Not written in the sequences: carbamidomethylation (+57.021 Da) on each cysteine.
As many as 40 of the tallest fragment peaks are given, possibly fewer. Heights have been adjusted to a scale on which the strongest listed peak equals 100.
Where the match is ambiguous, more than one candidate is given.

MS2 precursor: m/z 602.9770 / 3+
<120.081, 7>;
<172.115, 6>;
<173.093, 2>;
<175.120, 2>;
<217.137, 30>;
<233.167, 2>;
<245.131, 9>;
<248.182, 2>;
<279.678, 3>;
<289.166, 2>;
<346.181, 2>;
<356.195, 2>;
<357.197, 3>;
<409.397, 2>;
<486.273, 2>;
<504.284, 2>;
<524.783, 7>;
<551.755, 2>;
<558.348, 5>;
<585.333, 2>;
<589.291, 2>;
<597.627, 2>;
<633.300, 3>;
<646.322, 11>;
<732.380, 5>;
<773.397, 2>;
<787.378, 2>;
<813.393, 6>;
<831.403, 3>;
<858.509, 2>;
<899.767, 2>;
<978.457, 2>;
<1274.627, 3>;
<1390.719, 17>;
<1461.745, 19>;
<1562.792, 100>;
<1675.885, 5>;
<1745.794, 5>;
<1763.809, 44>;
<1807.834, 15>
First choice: MITAVNEFLDDLRGGR [0.99]
Mods: none
Matched intensity: 66%
Bonds covered: 9 of 15
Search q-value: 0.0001
From protein: Juvenile hormone esterase-like isoform X1 (LOC113498447, A0A7E5W0T6)
Location: 1-16
What each peak is: [(1562.792, "y14"), (217.137, "a2"), (1461.745, "y13"), (1390.719, "y12"), (646.322, "y11^2"), (245.131, "b2"), (524.783, "y9^2"), (120.081, "imm F"), (558.348, "y5"), (1675.885, "y15"), (1274.627, "y11-NH3"), (279.678, "y5^2"), (173.093, "internal-TA"), (175.120, "y1"), (346.181, "b3"), (289.166, "y3"), (773.397, "y14-NH3^2")]

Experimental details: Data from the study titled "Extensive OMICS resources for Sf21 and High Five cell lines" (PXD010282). The study covers Spodoptera frugiperda and Trichoplusia ni. The sample: strain: High Five; material: cells; extract: tryptic peptides, high pH reversed-phase prefractionated; method: MaxQuant Andromeda peak list, HCD FTMS. Cleavage enzyme: trypsin. Fragment m/z values are singly charged equivalents where a charge could be assigned, and as recorded otherwise.